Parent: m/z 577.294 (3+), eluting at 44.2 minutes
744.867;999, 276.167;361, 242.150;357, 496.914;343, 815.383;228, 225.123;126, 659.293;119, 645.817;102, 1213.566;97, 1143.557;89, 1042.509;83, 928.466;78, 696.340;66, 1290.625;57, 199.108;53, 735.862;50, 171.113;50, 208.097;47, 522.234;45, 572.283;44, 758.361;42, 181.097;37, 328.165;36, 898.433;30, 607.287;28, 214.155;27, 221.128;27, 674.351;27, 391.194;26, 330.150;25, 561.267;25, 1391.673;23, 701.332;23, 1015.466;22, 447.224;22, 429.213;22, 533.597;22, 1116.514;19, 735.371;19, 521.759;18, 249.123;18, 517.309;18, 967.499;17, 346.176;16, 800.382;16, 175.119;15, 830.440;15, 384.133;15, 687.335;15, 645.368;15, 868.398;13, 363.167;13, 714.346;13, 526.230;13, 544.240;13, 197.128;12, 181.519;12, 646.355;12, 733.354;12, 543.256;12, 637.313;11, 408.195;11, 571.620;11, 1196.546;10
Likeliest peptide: LQPTFTNLGVHMDTR 0.99
Matched intensity: 88% | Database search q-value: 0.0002 | Source protein: Central pair complex 1 (CPC1, Q6J4H1) | Order not shown by the fragments: L1-Q2
Assignments:
int. LG 171.113
y(1) 175.119
int. PT-H2O 181.097
int. PT 199.108
a(2) 214.155
int. TF-CO 221.128
b(2)-NH3 225.123
b(2) 242.150
int. TF 249.123
y(2) 276.167
int. PTF-H2O 328.165
y(5) 2+ 330.150
int. PTF 346.176
int. FTN 363.167
int. HMD 384.133
y(3) 391.194
y(7) 2+ 408.195
int. PTFT 447.224
y(13) 3+ 496.914
y(9) 2+ 521.759
y(4) 522.234
int. PTFTN 561.267
precursor-NH3 3+ 571.620
y(10) 2+ 572.283
y(11) 2+ 645.817
y(5) 659.293
int. PTFTNL 674.351
y(12)-H2O 2+ 687.335
y(12) 2+ 696.340
y(13)-H2O 2+ 735.862
y(13) 2+ 744.867
y(6) 758.361
y(14)-NH3 2+ 800.382
y(7) 815.383
y(8) 928.466
y(9) 1042.509
y(10) 1143.557
y(11) 1290.625
y(12) 1391.673

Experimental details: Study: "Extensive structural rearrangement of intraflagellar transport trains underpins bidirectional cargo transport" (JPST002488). The biological source of the sample is Chlamydomonas reinhardtii. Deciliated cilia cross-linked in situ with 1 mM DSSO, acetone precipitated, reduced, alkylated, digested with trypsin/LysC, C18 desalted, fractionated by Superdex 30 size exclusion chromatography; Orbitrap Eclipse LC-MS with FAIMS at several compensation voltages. Conditions of this sample: strain: CC-4422 (dhc1b-3, mt+); genotype: dhc1b-3 temperature-sensitive dynein-2 heavy chain mutant; material: cilia; treatment: 34 °C for 10 hours, in situ DSSO cross-linking; medium: Tris-acetate-phosphate (TAP); extract: DSSO cross-linked peptides, size exclusion chromatography fraction; fraction: SEC C4. The protease used was trypsin. Spectra from Orbitrap Eclipse.